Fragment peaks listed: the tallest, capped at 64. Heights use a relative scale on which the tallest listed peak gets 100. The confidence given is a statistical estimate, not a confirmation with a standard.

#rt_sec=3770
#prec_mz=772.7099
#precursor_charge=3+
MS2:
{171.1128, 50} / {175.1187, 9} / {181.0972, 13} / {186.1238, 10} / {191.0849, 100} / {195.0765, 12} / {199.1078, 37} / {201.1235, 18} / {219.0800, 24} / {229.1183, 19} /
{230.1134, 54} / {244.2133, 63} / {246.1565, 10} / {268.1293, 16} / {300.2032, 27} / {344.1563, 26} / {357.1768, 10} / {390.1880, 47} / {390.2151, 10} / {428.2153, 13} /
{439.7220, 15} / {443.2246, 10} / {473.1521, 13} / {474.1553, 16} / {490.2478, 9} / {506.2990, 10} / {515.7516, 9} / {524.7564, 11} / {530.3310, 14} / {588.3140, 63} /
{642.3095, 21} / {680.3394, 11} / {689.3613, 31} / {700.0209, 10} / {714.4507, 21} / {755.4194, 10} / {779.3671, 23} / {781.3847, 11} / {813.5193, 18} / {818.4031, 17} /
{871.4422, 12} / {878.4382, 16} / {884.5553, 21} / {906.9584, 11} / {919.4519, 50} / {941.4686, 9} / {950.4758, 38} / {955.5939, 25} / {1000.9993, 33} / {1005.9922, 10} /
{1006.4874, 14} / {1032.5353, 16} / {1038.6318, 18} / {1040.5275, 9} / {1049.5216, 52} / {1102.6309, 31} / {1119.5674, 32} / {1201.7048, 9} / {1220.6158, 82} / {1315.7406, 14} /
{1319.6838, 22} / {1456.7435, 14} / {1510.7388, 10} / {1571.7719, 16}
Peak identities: 171.11 internal AV, 181.10 internal PT-H2O, 191.08 a2+, 199.11 internal PT, 201.12 internal VT, 219.08 b2+, 230.11 internal SAA, 357.18 internal PTSA, 390.22 y3+, 428.22 internal PTSAA, 588.31 y5+, 689.36 y6+, 700.02 y20+++, 818.40 y7+, 871.44 y16++, 906.96 y17++, 919.45 y8+, 941.47 y18-H2O++, 950.48 y18++, 1001.00 y19++, 1032.54 y9+, 1040.53 y20-H2O++, 1049.52 y20++, 1119.57 y10+, 1220.62 y11+, 1319.68 y12+, 1456.74 y13+, 1571.77 y14+
Peptide: SMPTSAAVDHVTSITETPTGWK [firm, 99%]
Mods: none; Elemental formula: C100H158N26O35S; Calculated mass: 2315.1104 Da; Precursor error: -1.1 ppm; Matched intensity: 57%; Protein match: Phosphoglucomutase (PGM, O15820); Residues: 334-355; Order not fixed by the main ion series: S1-M2, A7-V8, P18-T19, G20-K22

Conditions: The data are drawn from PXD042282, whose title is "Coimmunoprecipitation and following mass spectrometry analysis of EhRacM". organism=Entamoeba histolytica HM-1:IMSS. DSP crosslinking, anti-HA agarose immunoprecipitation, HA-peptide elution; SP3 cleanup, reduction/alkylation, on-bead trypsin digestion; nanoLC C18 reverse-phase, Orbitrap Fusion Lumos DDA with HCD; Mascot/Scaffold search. Sample conditions: strain: HM-1:IMSS; material: trophozoites; genotype: empty vector (pEhEx-HA mock); treatment: DSP crosslinking; medium: BIS medium; extract: anti-HA co-immunoprecipitation eluate. Proteins were digested with trypsin. Spectra were acquired on Orbitrap Fusion Lumos.